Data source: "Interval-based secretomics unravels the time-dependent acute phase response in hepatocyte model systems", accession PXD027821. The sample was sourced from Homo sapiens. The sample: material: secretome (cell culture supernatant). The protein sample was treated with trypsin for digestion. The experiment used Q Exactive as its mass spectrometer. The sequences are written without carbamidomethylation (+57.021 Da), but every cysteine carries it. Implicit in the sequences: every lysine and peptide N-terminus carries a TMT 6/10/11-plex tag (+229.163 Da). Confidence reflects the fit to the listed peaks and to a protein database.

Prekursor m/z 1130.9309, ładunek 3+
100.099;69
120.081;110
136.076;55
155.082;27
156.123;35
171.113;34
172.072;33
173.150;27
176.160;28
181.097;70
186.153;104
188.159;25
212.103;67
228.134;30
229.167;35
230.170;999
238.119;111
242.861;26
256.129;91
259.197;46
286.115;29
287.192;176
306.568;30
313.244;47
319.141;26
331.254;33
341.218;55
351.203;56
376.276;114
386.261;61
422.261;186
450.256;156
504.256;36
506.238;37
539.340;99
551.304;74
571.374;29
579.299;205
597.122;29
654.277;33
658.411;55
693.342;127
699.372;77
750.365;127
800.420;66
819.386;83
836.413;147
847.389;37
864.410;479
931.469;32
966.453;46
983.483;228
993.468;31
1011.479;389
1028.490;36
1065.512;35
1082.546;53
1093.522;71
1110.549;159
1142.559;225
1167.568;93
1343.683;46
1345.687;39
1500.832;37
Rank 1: GYENGNFVGPTIISNVKPNMTCYK
Assignment confidence: very strong
Elemental formula: C143[13C]12H243N34[15N]3O43S2
Calculated mass: 3389.7721 Da
Share of listed intensity explained: 80%
Backbone bonds with an ion: 15 of 23
Fragment matches:
m/z 120.08: immonium F
m/z 136.08: immonium Y
m/z 155.08: int(GP)
m/z 172.07: int(NG)
m/z 212.10: int(PN)
m/z 230.17: tag ion
m/z 238.12: int(GPT-H2O)
m/z 256.13: int(GPT)
m/z 259.20: a1
m/z 286.12: int(NGN)
m/z 287.19: b1
m/z 319.14: int(GNF)
m/z 376.28: y1
m/z 422.26: a2
m/z 450.26: b2
m/z 539.34: y2
m/z 551.30: a3
m/z 579.30: b3
m/z 658.41: int(SNVK)
m/z 693.34: b4
m/z 699.37: y3
m/z 750.37: b5
m/z 800.42: y4
m/z 836.41: a6
m/z 847.39: b6-NH3
m/z 864.41: b6
m/z 931.47: y5
m/z 983.48: a7
m/z 993.47: b7-H2O
m/z 1011.48: b7
m/z 1082.55: a8
m/z 1093.52: b8-NH3
m/z 1110.55: b8
m/z 1142.56: y7
m/z 1167.57: b9